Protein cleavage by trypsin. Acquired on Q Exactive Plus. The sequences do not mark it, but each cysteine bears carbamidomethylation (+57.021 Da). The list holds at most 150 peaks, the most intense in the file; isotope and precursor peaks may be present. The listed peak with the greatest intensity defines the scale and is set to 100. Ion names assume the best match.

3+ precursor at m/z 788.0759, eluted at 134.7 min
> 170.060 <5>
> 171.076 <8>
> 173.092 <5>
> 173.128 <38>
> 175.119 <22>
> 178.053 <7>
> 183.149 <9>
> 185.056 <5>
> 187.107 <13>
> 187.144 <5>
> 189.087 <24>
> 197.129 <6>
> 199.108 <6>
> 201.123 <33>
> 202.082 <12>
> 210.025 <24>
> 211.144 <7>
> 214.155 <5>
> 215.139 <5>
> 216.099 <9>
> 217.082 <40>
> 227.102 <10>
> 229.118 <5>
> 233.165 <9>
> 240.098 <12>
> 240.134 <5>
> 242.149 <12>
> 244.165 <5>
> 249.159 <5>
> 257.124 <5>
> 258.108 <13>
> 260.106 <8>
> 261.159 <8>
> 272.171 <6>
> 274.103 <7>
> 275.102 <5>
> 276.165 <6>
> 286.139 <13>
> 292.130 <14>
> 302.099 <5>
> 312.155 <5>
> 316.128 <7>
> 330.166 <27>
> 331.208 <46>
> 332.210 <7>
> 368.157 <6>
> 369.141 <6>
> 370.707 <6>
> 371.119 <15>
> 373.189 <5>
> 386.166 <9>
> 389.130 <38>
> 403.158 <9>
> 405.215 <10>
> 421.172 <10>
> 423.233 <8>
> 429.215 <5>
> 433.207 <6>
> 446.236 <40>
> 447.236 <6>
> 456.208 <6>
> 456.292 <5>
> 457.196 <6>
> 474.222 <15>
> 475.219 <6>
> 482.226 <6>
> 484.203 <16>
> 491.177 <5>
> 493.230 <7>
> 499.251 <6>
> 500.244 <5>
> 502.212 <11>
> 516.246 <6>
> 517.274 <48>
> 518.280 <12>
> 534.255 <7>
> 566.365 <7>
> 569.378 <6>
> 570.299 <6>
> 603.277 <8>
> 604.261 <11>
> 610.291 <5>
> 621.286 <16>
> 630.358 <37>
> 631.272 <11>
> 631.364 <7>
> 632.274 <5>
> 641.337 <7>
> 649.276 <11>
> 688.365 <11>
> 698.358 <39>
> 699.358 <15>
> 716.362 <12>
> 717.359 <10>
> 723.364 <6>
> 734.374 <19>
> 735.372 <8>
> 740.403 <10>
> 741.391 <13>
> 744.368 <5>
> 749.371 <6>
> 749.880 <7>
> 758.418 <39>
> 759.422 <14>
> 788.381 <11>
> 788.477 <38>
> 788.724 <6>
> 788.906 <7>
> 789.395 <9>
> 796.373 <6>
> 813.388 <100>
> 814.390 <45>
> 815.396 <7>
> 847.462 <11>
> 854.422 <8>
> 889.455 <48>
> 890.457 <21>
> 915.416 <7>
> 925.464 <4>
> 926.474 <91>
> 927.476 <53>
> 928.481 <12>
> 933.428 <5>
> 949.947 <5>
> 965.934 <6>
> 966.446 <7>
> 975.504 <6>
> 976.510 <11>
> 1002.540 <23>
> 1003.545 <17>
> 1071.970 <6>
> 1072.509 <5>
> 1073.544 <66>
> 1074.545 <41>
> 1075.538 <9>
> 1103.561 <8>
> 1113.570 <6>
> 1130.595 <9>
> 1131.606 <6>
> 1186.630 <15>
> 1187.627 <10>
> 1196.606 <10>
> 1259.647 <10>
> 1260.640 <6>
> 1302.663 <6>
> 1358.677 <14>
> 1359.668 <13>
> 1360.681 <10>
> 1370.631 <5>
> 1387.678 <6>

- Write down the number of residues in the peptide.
  Peptide length = 20 residues.

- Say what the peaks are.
  y1 at 175.119 | y3 at 331.208 | y4 at 446.236 | y5 at 517.274 | y6 at 630.358 | y7 at 758.418 | y8 at 889.455 | y9 at 1002.540 | y10 at 1130.595 | y11 at 1259.647 | b2 at 201.123 | b3 at 330.166 | b4 at 493.230 | b5 at 621.286 | b6 at 734.374 | b7 at 847.462 | b8 at 975.504 | b9 at 1103.561 | y4-17 at 429.215 | y5-17 at 500.244 | y7-17 at 741.391 | y10-17 at 1113.570 | y13-18^2+ at 749.371 | y13-17^2+ at 749.880 | b3-18 at 312.155 | b5-18 at 603.277 | b5-17 at 604.261 | b6-18 at 716.362 | a2 at 173.128 | int QL-28 at 214.155 | int QE-18 at 240.098 | int QL at 242.149 | int QQ at 257.124 | int QE at 258.108 | int MQ at 260.106 | int YQ at 292.130 | int QQE-18 at 368.157 | int QLM at 373.189 | int QQE at 386.166 | int EYQ-18 at 403.158 | int YQL at 405.215 | int EYQ at 421.172 | int LQQE at 499.251 | int LEYQ at 534.255 | y3 M+1 at 332.210 | y4 M+1 at 447.236 | y5 M+1 at 518.280 | y6 M+1 at 631.364 | b6-18 M+1 at 717.359 | b6 M+1 at 735.372 | y7 M+1 at 759.422 | y8 M+1 at 890.457 | y9 M+1 at 1003.545 | y10 M+1 at 1131.606 | y11 M+1 at 1260.640

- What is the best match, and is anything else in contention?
  SLEYQLLQQEQLMQLAN[+0.9840]GVR
Reliability: 99%

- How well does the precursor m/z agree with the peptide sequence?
  The computed m/z is 788.0739; the error is therefore +2.5 ppm.